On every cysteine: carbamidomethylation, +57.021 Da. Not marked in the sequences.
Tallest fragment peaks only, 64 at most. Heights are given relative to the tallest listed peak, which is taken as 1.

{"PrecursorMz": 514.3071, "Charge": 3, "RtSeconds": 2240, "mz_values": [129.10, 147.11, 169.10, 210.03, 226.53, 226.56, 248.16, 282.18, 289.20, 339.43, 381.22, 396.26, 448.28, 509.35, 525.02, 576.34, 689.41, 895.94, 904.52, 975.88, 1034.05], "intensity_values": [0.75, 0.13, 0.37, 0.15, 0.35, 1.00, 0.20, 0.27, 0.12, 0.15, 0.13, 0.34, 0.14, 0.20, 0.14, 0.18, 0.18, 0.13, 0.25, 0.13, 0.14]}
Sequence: KVPAIQSQIQTVTK
Confidence: very strong, 99%
Other possibilities: none
PTMs: none
Elemental formula: C68H121N19O21
Precursor mass error: +0.7 ppm
Matched intensity: 48%
Bonds covered: 8 of 13
Protein's organism: Fervidobacterium gondwanense
Measured neutral mass: 1539.899 Da
Ions assigned: y1 +K = 147.11; y2 +T = 248.16; y4 +TV = 448.28; y5 +Q = 576.34; y6 +I = 689.41; y8 +SQ = 904.52; b4 = 396.26; b5 +I = 509.35; y1-H2O = 129.10; internal PAI = 282.18

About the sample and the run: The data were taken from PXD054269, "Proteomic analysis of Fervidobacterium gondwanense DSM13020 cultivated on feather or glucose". Biological source: Fervidobacterium gondwanense DSM 13020. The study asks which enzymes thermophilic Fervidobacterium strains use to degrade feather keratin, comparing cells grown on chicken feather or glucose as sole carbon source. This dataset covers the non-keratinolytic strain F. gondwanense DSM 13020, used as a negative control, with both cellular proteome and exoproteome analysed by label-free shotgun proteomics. Sample conditions: strain: DSM 13020; genome: CP126501. Digested with trypsin. The measurements were made on Orbitrap Exploris 480.